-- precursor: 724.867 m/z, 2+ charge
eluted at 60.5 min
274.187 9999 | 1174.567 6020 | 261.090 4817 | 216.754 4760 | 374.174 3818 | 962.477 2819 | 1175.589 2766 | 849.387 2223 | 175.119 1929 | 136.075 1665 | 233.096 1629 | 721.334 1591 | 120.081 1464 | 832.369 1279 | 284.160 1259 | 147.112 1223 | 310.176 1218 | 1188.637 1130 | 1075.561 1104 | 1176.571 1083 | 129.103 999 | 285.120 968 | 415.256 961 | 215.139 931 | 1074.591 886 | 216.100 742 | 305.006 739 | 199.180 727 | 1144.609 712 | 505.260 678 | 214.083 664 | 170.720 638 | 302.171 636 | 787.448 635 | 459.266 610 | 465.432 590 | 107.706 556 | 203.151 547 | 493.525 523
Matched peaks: 147.112 -> y1 +K | 505.260 -> y4 +TQE | 721.334 -> y6 +SE | 849.387 -> y7 +Q | 962.477 -> y8 +L | 1075.561 -> y9 +L | 1188.637 -> y10 +L | 261.090 -> b2 +ME | 374.174 -> b3 +L | 129.103 -> y1-H2O | 832.369 -> y7-NH3 | 233.096 -> a2
Peptide: MELLLQSETQEK
Estimated confidence: secure, 99%
Monoisotopic mass: 1447.7228 Da | Explained intensity: 35% | Backbone bonds with an ion: 7 of 11 | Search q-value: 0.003

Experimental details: The protease used was trypsin. Setup: Q Exactive HF-X, HCD.